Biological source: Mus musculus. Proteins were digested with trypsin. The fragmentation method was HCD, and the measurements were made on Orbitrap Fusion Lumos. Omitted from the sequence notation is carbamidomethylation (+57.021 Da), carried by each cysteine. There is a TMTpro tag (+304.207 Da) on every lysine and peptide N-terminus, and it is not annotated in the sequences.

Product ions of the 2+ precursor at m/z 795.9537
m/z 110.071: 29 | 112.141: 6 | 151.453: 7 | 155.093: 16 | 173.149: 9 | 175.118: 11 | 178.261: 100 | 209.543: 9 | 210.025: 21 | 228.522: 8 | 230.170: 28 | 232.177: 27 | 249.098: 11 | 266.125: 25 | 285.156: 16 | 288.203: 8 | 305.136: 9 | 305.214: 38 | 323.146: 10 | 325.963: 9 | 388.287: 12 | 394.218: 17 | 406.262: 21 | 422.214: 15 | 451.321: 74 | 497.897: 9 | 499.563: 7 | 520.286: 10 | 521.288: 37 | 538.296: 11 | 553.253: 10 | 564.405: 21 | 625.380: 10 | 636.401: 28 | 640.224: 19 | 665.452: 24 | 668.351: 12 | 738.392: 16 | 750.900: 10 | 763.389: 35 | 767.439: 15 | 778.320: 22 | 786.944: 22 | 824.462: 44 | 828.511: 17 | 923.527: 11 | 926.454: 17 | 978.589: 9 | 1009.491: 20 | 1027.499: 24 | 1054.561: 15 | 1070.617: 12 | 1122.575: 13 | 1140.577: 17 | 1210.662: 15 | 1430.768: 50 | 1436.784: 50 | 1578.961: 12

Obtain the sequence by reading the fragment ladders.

The neutral mass of the precursor (m/z 795.9537, 2+) is 1589.893 Da.

y ions in order from the C-terminus, measured from water plus a proton (19.018):
y1 451.321: +432.303 = K(+304.21)
y2 564.405: +113.084 = L/I
y3 665.452: +101.047 = T
y4 828.511: +163.059 = Y
y? 1070.617: +242.106 = a mass that would fit N + Q
Delta mass, final y ion to intact peptide (MH+): 520.28 = a mass that would fit D + T, or E + S, after taking off the terminal +304.21

We read the b series from the N-terminus, starting from a proton (1.007):
b1 406.262: +405.255 = T with the terminal +304.21
b2 521.288: +115.026 = D
b? 763.389: +242.101 = a mass that would fit N + Q
b? 926.454: +163.065 = Y
b? 1027.499: +101.045 = T
b? 1140.577: +113.078 = L/I
(MH+ - H2O) less the final b ion: 432.31 = K(+304.21)

Result: TD[242.101]YTLK, incomplete where a mass is shown. I and L are not distinguished.

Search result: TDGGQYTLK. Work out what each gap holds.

Gap 242.101 -> GGQ (242.102)
Total: 1589.891 Da calculated, 1589.893 Da from the precursor.

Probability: 0.99
Fragment ions:
* 305.214 = tag ion
* 406.262 = b1
* 451.321 = y1
* 521.288 = b2
* 564.405 = y2
* 665.452 = y3
* 763.389 = b5
* 786.944 = p-H2O(2+)
* 828.511 = y4
* 926.454 = b6
* 1009.491 = b7-H2O
* 1027.499 = b7
* 1070.617 = y7
* 1122.575 = b8-H2O
* 1140.577 = b8